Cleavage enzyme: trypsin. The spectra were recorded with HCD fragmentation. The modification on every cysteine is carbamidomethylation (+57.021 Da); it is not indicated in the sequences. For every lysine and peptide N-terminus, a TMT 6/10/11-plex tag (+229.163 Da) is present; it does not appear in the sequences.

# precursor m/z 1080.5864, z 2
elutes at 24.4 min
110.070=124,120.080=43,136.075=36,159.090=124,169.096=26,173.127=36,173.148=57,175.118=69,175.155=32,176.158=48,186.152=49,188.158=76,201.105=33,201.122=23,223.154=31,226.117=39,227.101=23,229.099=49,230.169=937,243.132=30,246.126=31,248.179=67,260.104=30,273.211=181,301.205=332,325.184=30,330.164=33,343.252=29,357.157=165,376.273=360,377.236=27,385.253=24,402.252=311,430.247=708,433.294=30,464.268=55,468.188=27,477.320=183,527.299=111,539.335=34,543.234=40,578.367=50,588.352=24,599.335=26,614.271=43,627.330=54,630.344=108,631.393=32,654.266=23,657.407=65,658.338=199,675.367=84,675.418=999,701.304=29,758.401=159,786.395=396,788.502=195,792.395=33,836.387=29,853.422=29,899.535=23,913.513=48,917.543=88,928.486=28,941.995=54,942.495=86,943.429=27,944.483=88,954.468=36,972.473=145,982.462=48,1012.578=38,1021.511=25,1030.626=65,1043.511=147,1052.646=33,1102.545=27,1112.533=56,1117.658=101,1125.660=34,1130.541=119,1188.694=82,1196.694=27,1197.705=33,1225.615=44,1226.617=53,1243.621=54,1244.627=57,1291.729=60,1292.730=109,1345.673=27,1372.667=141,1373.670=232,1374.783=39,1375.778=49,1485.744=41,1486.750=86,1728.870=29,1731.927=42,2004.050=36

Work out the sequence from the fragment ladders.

The uncharged mass of the precursor at m/z 1080.5864 (2+) is 2159.158 Da.

In the y series, reading runs from the C-terminus and begins at water plus a proton (19.018):
y1 376.273: +357.255 = K(+229.16)
y2 477.320: +101.047 = T
y3 578.367: +101.047 = T
y4 675.418: +97.051 = P
y5 788.502: +113.084 = L/I
y6 917.543: +129.041 = E
y7 1030.626: +113.083 = L/I
y8 1117.658: +87.032 = S
y9 1188.694: +71.036 = A
y10 1374.783: +186.089 = W
Spacing between the final y ion and MH+: 785.38 = an unread stretch

b series from the N-terminal end, starting value H+ (1.007):
b1 301.205: +300.198 = A with the terminal +229.16
b2 430.247: +129.042 = E
b3 527.299: +97.052 = P
b4 658.338: +131.039 = M
b5 786.395: +128.057 = Q
b6 972.473: +186.078 = W
b7 1043.511: +71.038 = A
b8 1130.541: +87.030 = S
b9 1243.621: +113.080 = L/I
b10 1372.667: +129.046 = E
b11 1485.744: +113.077 = L/I

Result: AEPMQWASLELPTTK, 2159.170 Da (calculated). Telling L from I takes more than these masses.

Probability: 0.99
Fragment matches:
376.273 → y1
477.320 → y2
578.367 → y3
675.418 → y4
788.502 → y5
917.543 → y6
1030.626 → y7
1117.658 → y8
1188.694 → y9
1374.783 → y10
301.205 → b1
430.247 → b2
527.299 → b3
658.338 → b4
786.395 → b5
972.473 → b6
1043.511 → b7
1130.541 → b8
1243.621 → b9
1372.667 → b10
1485.744 → b11
657.407 → y4-H2O
899.535 → y6-H2O
954.468 → b6-H2O
1112.533 → b8-H2O
1225.615 → b9-H2O
273.211 → a1
402.252 → a2
630.344 → a4
758.401 → a5
944.483 → a6
1102.545 → a8
173.127 → int SL-CO
201.105 → int PM-CO
201.122 → int SL
227.101 → int EP
229.099 → int PM
243.132 → int LE
260.104 → int MQ
330.164 → int SLE
357.157 → int PMQ
543.234 → int PMQW
614.271 → int PMQWA
701.304 → int PMQWAS
159.090 → imm. W
230.169 → tag ion
1226.617 → b9-H2O isotope
1244.627 → b9 isotope
1373.670 → b10 isotope
1375.778 → y10 isotope